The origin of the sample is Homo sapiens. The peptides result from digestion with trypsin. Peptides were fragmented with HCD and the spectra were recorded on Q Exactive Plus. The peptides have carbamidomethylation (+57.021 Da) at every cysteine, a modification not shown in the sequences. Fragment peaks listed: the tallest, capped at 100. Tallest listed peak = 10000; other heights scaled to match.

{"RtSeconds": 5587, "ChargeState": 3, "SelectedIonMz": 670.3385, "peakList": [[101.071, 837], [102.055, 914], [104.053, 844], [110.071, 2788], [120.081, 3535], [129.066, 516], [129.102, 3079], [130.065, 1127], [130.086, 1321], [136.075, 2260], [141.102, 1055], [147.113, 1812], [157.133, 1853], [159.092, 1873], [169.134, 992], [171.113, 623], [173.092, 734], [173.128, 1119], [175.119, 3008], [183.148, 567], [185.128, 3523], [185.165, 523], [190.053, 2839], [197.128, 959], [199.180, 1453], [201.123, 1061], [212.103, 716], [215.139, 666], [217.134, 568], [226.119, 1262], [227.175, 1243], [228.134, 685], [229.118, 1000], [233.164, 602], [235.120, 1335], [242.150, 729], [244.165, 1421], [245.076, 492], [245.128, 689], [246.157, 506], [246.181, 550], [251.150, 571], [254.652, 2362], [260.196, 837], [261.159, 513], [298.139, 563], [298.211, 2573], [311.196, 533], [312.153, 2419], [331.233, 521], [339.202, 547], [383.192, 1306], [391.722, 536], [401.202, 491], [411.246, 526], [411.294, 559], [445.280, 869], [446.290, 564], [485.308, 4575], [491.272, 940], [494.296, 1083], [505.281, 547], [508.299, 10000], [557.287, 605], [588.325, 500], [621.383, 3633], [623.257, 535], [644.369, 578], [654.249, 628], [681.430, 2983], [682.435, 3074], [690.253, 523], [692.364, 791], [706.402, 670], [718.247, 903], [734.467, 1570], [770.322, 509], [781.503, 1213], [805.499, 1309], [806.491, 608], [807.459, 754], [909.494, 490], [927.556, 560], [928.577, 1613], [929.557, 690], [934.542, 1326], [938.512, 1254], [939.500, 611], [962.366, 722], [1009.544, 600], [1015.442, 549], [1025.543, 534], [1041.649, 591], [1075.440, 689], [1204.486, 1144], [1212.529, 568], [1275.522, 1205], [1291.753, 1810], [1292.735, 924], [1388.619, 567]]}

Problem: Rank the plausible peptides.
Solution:
* (ac)-M(ox)DEFHPFIEALLPHVR | 99%

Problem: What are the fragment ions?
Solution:
175.12 y_1
411.25 y_3
508.30 y_4
254.65 y_4(2+)
621.38 y_5
311.20 y_5(2+)
734.47 y_6
805.50 y_7
934.54 y_8
1291.75 y_11
190.05 b_1
718.25 b_5
962.37 b_7
1204.49 b_9
1275.52 b_10
1388.62 b_11
491.27 y_4-17
706.40 y_12-17(2+)
654.25 b_5-64
690.25 a_5
298.21 int ALL
102.06 E immonium
104.05 M immonium
110.07 H immonium
120.08 F immonium